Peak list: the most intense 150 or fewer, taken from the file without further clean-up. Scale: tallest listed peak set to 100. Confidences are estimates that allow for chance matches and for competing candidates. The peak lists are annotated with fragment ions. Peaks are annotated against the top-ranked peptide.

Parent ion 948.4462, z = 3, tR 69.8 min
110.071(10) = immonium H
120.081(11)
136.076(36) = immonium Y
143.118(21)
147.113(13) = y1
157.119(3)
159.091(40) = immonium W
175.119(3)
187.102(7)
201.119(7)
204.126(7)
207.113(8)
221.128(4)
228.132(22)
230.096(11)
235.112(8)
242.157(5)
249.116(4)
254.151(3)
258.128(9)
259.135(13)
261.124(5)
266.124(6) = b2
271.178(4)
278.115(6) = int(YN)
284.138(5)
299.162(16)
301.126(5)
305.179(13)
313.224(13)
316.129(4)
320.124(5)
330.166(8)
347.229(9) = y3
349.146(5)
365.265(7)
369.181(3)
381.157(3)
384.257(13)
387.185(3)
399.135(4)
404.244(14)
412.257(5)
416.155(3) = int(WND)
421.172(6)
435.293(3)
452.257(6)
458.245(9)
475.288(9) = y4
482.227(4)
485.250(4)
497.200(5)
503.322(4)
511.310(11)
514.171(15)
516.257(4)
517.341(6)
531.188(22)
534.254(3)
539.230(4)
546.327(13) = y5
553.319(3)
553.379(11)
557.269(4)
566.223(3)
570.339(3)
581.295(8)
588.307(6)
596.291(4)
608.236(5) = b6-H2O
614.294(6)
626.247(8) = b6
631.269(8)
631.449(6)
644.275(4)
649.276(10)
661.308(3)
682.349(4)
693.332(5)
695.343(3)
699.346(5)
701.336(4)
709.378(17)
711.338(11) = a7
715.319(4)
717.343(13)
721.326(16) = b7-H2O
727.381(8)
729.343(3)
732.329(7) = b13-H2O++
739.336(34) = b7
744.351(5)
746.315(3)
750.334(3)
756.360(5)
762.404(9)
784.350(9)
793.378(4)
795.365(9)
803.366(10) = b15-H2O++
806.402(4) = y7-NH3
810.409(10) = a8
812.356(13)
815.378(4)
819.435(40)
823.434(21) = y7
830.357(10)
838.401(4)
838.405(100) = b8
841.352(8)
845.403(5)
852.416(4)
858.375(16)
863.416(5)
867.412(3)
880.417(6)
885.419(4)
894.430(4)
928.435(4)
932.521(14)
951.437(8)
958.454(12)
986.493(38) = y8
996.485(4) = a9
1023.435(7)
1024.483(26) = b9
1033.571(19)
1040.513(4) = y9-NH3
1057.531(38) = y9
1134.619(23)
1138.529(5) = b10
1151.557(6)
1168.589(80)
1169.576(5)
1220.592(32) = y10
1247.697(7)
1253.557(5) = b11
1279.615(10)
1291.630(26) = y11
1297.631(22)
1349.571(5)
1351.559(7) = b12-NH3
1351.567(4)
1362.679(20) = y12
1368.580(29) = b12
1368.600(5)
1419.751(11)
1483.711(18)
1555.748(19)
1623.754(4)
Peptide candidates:
1. HQDTGSLVWNDDLAAYAYNYAQSLK (99%)
Modifications: none
Theoretical neutral mass: 2842.3198 Da
Cleavages seen: 18 of 24
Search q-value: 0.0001
Measured neutral mass: 2842.317 Da
Probable second peptide in the scan: IDTFGDLTTIGGAMVVTGK, 2+, precursor 948.49. Ions: y3 305.179, b3 330.166, y5 503.322, b5 534.254, y9 819.435, b8 863.416, y10 932.521, y11 1033.571, y12 1134.619, y13 1247.697, y15 1419.751

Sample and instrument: The digest was prepared with trypsin.